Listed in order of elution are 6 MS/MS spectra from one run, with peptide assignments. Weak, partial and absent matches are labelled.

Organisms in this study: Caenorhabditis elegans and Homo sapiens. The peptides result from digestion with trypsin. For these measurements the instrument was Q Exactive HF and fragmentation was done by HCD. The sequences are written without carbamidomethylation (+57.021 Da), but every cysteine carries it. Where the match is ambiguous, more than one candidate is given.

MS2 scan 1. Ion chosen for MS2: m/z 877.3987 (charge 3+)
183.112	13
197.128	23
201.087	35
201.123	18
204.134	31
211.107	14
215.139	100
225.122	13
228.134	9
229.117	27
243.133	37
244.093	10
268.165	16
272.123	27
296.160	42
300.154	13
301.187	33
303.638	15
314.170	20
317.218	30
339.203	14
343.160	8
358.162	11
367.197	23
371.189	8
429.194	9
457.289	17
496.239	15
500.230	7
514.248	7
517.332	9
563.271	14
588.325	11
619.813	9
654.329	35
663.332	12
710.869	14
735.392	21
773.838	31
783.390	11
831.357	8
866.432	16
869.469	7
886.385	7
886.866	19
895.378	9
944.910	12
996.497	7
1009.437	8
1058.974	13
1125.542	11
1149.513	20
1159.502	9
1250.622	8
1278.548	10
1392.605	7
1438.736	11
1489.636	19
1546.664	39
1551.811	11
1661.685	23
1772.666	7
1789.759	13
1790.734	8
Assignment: ELAAEVEVQDGPNED(-18.01)GEMFMRPGK (prob. 0.80) or ELAAEVEVQDGPNEDGE(-18.01)MFMRPGK (prob. 0.10)
The peaks do not settle the modification site.
Protein's organism: Homo sapiens
Fragment ions, taking the likeliest candidate: int. AE at 201.087, int. EV-CO at 201.123, y2+ at 204.134, int. EV-H2O at 211.107, a2+ at 215.139, b2-H2O+ at 225.122, int. VQ at 228.134, int. EV at 229.117, b2+ at 243.133, int. QD at 244.093, int. AAE at 272.123, b3-H2O+ at 296.160, int. AEV at 300.154, y3+ at 301.187, b3+ at 314.170, int. VQD at 343.160, int. EVE at 358.162, b4-H2O+ at 367.197, int. AAEV at 371.189, int. AEVE at 429.194, y4+ at 457.289, b5-H2O+ at 496.239, b5+ at 514.248, y5+ at 588.325, y6+ at 735.392, y14++ at 773.838, y15++ at 831.357, y7+ at 866.432, y16-H2O++ at 886.385, y16-NH3++ at 886.866, y16++ at 895.378, y17++ at 944.910, y18++ at 1009.437, y19++ at 1058.974, y10+ at 1149.513, y11+ at 1278.548, y12+ at 1392.605, y13+ at 1489.636, y14+ at 1546.664, y15+ at 1661.685, y16+ at 1789.759

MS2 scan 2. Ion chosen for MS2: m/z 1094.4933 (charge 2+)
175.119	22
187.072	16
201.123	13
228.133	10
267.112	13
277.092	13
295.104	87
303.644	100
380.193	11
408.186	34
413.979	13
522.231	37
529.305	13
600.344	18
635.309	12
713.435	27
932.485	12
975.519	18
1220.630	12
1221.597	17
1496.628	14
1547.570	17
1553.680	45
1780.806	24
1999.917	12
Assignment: (+27.99)-EHINLGCDMDFDIAGPSIR (prob. 0.90)
Calculated mass: 2186.9725 Da
Protein's organism: Homo sapiens
Residues whose order the peaks leave open: E1-H2, C7-D8, M9-D10, F11-D12, G15-I18
Fragment ions: y1+ at 175.119, int. SI at 201.123, int. IN at 228.133, a2+ at 267.112, b2-H2O+ at 277.092, b2+ at 295.104, a3+ at 380.193, b3+ at 408.186, b4+ at 522.231, y5+ at 529.305, y6+ at 600.344, b5+ at 635.309, y7+ at 713.435, y9+ at 975.519, y11+ at 1221.597, y13+ at 1496.628, y14+ at 1553.680, y16+ at 1780.806

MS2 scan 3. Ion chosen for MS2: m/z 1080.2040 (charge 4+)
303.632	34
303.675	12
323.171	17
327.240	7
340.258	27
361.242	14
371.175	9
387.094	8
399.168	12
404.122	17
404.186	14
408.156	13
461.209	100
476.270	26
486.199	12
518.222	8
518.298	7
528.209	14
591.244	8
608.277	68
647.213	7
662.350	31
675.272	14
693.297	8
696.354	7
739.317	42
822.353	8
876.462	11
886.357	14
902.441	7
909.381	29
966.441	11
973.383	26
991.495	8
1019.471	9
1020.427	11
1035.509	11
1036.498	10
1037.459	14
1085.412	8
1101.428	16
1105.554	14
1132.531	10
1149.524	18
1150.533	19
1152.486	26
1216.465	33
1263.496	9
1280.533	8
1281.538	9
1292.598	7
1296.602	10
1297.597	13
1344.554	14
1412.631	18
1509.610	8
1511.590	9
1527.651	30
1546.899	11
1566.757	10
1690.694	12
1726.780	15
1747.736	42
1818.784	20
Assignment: EGVMEFLLANHPLDCPICDQGGECDLQDQSM(+15.99)MFGNDR via the M+3 peak (prob. 0.85)
Calculated mass: 4313.7891 Da
Protein's organism: Homo sapiens
Residues whose order the peaks leave open: E1-F6, L7-D14, P16-Q27, N35-R37
Fragment ions: int. CPI at 371.175, b4-H2O+ at 399.168, int. CDQ at 404.122, y3+ at 404.186, int. MEF at 408.156, y4+ at 461.209, int. PLDC at 486.199, b5-H2O+ at 528.209, y5-NH3+ at 591.244, y5+ at 608.277, b6-H2O+ at 675.272, b6+ at 693.297, y6+ at 739.317, y7-CH4SO+ at 822.353, y7+ at 886.357, y8-CH4SO+ at 909.381, y8+ at 973.383, y9+ at 1101.428, y10+ at 1216.465, y11-CH4SO+ at 1280.533, y11-CH4SO+ isotope at 1281.538, b14+ at 1566.757, b15+ at 1726.780

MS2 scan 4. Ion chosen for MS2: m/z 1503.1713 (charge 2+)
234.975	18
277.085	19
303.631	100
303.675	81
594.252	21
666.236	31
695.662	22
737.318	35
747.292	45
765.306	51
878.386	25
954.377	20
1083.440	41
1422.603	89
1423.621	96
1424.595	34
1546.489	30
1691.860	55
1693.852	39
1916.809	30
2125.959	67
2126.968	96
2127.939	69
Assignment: SGSSM(+15.99)EAVLPIMSQFPEIETCVECSAK via the M+2 peak (prob. 0.50) or SGSSM(+15.99)EAVLPIMSQ(+0.98)FPEIETCVECSAK via the M+1 peak (prob. 0.10)
Either deamidation, or the instrument picked a heavier isotope.
Fragment ions, taking the likeliest candidate: y5+ at 594.252, b7+ at 666.236, b8-H2O+ at 747.292, b8+ at 765.306, b9+ at 878.386, y9+ at 1083.440, y18+ at 2125.959, y18+ isotope at 2126.968

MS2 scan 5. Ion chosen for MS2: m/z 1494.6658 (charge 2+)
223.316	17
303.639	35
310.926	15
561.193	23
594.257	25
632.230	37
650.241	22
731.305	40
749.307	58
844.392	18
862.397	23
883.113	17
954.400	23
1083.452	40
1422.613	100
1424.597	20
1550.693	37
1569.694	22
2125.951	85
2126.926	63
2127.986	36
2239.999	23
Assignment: SGSSMEAVLPIMSQ(+0.98)FPEIETCVECSAK (prob. 0.65) or SGSSMEAVLPIMSQFPEIETCVECSAK via the M+1 peak (prob. 0.20)
Either deamidation, or the instrument picked a heavier isotope.
Protein's organism: Homo sapiens
Fragment ions, taking the likeliest candidate: b6-H2O+ at 561.193, y5+ at 594.257, b7-H2O+ at 632.230, b7+ at 650.241, b8-H2O+ at 731.305, b8+ at 749.307, b9-H2O+ at 844.392, b9+ at 862.397, y8+ at 954.400, y9+ at 1083.452, y12+ at 1422.613, y13+ at 1569.694, y18+ at 2126.926, y19+ at 2239.999

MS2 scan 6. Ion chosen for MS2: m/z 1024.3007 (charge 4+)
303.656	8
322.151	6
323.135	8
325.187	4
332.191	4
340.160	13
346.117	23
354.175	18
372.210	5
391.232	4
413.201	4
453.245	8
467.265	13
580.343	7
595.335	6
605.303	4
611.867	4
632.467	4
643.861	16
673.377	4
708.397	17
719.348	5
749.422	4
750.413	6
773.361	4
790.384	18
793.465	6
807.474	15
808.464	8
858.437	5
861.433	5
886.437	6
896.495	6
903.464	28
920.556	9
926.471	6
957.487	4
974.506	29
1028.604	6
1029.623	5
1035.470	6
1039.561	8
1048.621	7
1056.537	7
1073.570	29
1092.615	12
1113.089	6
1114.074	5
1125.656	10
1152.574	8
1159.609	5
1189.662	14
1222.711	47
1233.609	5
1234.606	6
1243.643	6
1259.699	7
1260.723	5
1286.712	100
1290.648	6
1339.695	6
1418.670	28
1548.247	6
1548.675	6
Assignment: GVD(-18.01)HLTNAIAVCGQPQQLLQVLQQTLPPPVFQM(+15.99)LLTK (prob. 0.30)
Fragment ions: int. CGQ at 346.117, int. QPQ at 354.175, int. PPPV at 391.232, int. PQQLL at 580.343, y10++ at 595.335, b6+ at 605.303, y11-CH4SO++ at 611.867, y11++ at 643.861, b7+ at 719.348, y6+ at 749.422, b8-NH3+ at 773.361, b8+ at 790.384, b17++ at 886.437, y7+ at 896.495, b9+ at 903.464, b10-NH3+ at 957.487, b10+ at 974.506, b11-NH3+ at 1056.537, b11+ at 1073.570, y9+ at 1092.615, b21++ at 1113.089, y10+ at 1189.662, y11-CH4SO+ at 1222.711, b12+ at 1233.609, b12+ isotope at 1234.606, y11+ at 1286.712, b13+ at 1290.648, b25-NH3++ at 1339.695, b14+ at 1418.670